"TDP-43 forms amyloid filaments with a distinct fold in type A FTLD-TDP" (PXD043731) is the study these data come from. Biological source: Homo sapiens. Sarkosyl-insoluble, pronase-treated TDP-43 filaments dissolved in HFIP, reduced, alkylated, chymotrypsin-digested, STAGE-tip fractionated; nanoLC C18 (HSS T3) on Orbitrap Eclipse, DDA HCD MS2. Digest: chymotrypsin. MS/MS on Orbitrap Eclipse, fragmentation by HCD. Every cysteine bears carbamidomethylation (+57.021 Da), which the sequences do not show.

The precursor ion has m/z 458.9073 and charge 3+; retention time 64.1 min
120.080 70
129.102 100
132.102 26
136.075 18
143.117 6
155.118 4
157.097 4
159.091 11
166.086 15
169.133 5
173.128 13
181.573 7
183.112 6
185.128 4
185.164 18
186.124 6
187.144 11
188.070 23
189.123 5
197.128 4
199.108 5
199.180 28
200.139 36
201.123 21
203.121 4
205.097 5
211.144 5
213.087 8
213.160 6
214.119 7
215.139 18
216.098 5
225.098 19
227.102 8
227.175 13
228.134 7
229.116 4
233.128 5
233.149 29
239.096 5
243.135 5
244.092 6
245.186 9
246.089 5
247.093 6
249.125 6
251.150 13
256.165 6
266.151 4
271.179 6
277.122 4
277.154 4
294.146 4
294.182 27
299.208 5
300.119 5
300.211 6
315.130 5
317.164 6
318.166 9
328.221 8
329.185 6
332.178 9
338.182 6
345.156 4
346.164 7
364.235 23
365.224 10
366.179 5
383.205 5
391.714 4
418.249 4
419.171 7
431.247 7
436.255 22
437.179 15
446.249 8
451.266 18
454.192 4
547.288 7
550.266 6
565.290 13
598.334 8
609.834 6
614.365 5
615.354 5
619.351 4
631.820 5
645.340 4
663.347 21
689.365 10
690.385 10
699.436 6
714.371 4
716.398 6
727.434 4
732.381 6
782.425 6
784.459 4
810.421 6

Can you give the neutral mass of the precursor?
1373.700 Da; that is (m/z − 1.00728) times 3.

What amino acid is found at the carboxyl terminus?
Phenylalanine [F].

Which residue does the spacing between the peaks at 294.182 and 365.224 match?
Delta = 71.042; match: alanine (A) (residue mass 71.037).

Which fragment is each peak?
166.086: y1, 294.182: y2, 365.224: y3, 183.112: y3++, 436.255: y4, 565.290: y5, 227.175: b2, 364.235: b3, 451.266: b4, 663.347: b6, 332.178: b6++, 810.421: b7, 277.154: y2-NH3, 547.288: y5-H2O, 645.340: b6-H2O, 199.180: a2, 782.425: a7, 271.179: int. AAK, 300.119: int. SPD, 338.182: int. IHS, 437.179: int. HSPD, 120.080: imm. F

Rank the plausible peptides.
IIHSPDFEAAKF
Match probability: 99%

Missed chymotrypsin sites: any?
After F7; 1 in total.

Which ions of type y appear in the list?
y1, y2, y3, y4 and y5.